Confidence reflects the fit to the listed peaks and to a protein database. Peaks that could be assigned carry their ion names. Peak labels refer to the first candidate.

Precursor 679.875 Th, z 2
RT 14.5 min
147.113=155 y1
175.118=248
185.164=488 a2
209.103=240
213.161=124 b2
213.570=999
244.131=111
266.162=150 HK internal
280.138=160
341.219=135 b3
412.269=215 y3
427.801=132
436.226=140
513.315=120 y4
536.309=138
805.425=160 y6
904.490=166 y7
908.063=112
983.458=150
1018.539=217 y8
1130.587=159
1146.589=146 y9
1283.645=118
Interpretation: LVQNVEYTHKK [99%]
PTMs: none; Molecular formula: C61H99N17O18; Matched intensity: 43%; Protein: Elongation factor G (fusA, P9WNM7); Residues: 494-504; Taxon: Mycobacterium tuberculosis; Precursor neutral mass: 1357.735 Da

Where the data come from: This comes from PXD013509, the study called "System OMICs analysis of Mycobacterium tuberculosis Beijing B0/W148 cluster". The sample analysed here came from Mycobacterium tuberculosis. Experimental condition: material: cells; medium: Middlebrook 7H9 with OADC; extract: whole-cell lysate, in-gel trypsin digest. Cleavage enzyme: trypsin. Analysis was carried out on Q Exactive.